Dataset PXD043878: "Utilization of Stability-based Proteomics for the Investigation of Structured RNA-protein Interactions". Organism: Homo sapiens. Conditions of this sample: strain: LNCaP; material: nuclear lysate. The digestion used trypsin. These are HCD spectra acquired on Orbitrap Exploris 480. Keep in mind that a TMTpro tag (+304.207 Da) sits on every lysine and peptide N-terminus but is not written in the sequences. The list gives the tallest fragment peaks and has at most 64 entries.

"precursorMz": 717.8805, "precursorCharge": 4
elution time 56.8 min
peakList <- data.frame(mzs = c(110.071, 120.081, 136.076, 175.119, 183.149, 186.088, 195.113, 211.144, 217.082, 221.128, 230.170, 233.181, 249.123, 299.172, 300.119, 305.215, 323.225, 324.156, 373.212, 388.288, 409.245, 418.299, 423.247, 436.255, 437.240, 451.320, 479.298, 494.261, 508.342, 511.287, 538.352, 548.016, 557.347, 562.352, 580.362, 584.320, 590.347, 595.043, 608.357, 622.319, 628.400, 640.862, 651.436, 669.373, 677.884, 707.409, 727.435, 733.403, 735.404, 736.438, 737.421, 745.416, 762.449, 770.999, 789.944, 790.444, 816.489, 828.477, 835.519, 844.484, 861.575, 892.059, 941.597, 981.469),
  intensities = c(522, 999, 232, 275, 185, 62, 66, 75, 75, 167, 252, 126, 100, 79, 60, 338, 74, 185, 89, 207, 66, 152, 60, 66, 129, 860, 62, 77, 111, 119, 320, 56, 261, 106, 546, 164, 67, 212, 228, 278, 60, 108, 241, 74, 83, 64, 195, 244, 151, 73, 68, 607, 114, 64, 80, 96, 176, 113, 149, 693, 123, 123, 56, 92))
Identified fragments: {"451.320": "y1 +K", "580.362": "y2 +E", "727.435": "y3 +F", "828.477": "y4 +T", "608.357": "b3 +TTT", "745.416": "b4 +H", "373.212": "b4²⁺", "844.484": "b5 +V", "584.320": "b8²⁺ +PPE", "640.862": "b9²⁺ +L", "669.373": "b10²⁺ +G", "733.403": "b11²⁺ +Q", "789.944": "b12²⁺ +I", "562.352": "y2-H2O", "590.347": "b3-H2O", "816.489": "a5", "186.088": "int. GQ", "195.113": "int. PP", "217.082": "int. SE", "221.128": "int. TF-CO", "249.123": "int. TF", "299.172": "int. LGQ", "324.156": "int. PPE", "437.240": "int. PPEL", "494.261": "int. PPELG", "622.319": "int. PPELGQ", "110.071": "imm(H)", "120.081": "imm(F)", "305.215": "whole tag", "790.444": "b12²⁺+i"}
Putative peptide: TTTHVPPELGQIMDSETFEK (prob. 99%)
Modifications: only the fixed ones; Error: +2.0 ppm; Matched intensity: 63%; Bond coverage: 12 of 19; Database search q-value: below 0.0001; From protein: CAAX prenyl protease 1 homolog (ZMPSTE24, O75844); Protein positions: 47-66; Organism: Homo sapiens; Neutral mass: 2867.493 Da; Residues whose order the peaks leave open: T1-T3, P6-E8, M13-E16